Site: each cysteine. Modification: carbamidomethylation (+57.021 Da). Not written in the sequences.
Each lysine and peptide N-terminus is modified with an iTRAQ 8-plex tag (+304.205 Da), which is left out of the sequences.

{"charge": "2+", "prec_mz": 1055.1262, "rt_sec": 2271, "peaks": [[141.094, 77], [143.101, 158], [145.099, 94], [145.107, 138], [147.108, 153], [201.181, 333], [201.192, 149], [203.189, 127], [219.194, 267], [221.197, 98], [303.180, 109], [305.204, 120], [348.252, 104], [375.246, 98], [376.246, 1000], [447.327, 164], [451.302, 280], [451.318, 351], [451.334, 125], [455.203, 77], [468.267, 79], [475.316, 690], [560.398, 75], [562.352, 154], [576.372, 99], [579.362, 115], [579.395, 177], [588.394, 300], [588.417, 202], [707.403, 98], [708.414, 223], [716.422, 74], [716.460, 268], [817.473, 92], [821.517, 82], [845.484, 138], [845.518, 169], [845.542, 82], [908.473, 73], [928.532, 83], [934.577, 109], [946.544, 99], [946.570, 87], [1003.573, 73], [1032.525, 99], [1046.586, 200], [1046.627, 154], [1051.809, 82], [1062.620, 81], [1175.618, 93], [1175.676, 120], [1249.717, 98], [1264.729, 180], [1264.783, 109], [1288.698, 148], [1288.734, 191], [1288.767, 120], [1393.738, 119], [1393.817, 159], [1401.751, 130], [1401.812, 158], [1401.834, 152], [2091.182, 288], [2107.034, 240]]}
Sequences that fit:
#1 AVLQETTQLIEQK: 99%
Modified residues: only the fixed ones | Calculated monoisotopic mass: 2108.2302 Da | Explained intensity: 46% | Backbone bonds with an ion: 12 of 12 | Precursor neutral mass: 2108.238 Da | Order not shown by the fragments: none
Fragment ions:
348.252  a1
376.246  b1
447.327  a2
451.318  y1
475.316  b2
560.398  a3
562.352  y2-NH3
579.362  y2
588.394  b3
708.414  y3
716.460  b4
821.517  y4
845.518  b5
928.532  b6-H2O
934.577  y5
946.544  b6
1046.627  prec-NH3^2+
1062.620  y6
1175.676  b8
1264.729  y8
1288.734  b9
1401.834  b10

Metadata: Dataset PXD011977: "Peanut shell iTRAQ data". The sample comes from Arachis hypogaea. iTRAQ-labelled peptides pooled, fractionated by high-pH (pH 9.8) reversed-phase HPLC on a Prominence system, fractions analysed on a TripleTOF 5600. Sample conditions: run type: fraction series; material: shell; extract: high-pH reversed-phase peptide fraction; itraq channels: mixed treatment conditions. The protease used was trypsin. Tandem mass spectra were obtained on TripleTOF 5600.